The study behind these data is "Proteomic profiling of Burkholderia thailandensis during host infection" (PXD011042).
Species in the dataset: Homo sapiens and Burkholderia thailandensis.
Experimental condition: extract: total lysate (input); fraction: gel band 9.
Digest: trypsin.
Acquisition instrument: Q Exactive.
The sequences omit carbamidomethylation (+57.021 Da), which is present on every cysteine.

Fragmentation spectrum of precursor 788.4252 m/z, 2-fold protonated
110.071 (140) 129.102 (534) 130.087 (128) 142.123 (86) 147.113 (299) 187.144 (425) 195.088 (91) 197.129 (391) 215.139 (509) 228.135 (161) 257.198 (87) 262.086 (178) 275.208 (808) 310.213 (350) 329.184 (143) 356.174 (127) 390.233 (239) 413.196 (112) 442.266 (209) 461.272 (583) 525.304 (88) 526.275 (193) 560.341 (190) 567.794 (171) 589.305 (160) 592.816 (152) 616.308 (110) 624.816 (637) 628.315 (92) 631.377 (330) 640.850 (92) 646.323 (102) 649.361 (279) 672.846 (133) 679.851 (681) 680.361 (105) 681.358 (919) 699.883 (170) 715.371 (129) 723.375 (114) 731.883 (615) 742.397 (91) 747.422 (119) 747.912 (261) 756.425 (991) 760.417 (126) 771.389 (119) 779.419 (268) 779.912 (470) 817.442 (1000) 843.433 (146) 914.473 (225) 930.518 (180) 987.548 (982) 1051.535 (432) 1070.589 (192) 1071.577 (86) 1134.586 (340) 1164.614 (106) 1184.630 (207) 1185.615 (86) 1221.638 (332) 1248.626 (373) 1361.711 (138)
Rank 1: ITLNM(+15.99)GLGEAVADKK
Match probability: 0.99
PTMs: oxidation on M5
Elemental formula: C67H118N18O23S
Monoisotopic mass: 1574.8338 Da
Error: +1.3 ppm
Explained intensity: 80%
Cleavages seen: 14 of 14
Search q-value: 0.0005
From protein: Large ribosomal subunit protein uL5 (rplE, Q2SU39)
Species: Burkholderia thailandensis
Observed mass: 1574.836 Da
Order not fixed by the main ion series: none
Annotated peaks: {"129.102": "y1-H2O", "130.087": "y1-NH3", "147.113": "y1", "187.144": "a2", "197.129": "b2-H2O", "215.139": "b2", "228.135": "int LN", "257.198": "y2-H2O", "262.086": "int NM(+15.99)", "275.208": "y2", "310.213": "b3-H2O", "329.184": "int TLN", "390.233": "y3", "442.266": "b4", "461.272": "y4", "525.304": "b5-CH4SO", "560.341": "y5", "567.794": "y11++", "589.305": "b5", "592.816": "y12-CH4SO++", "616.308": "y12-NH3++", "624.816": "y12++", "628.315": "b6-H2O", "631.377": "y6", "646.323": "b6", "649.361": "y13-CH4SO++", "672.846": "y13-NH3++", "681.358": "y13++", "699.883": "y14-CH4SO++", "715.371": "b14++", "723.375": "y14-NH3++", "731.883": "y14++", "756.425": "parent-CH4SO++", "760.417": "y7", "779.419": "parent-H2O++", "779.912": "parent-NH3++", "817.442": "y8", "930.518": "y9", "987.548": "y10", "1070.589": "y11-CH4SO", "1134.586": "y11", "1184.630": "y12-CH4SO", "1248.626": "y12", "1361.711": "y13"}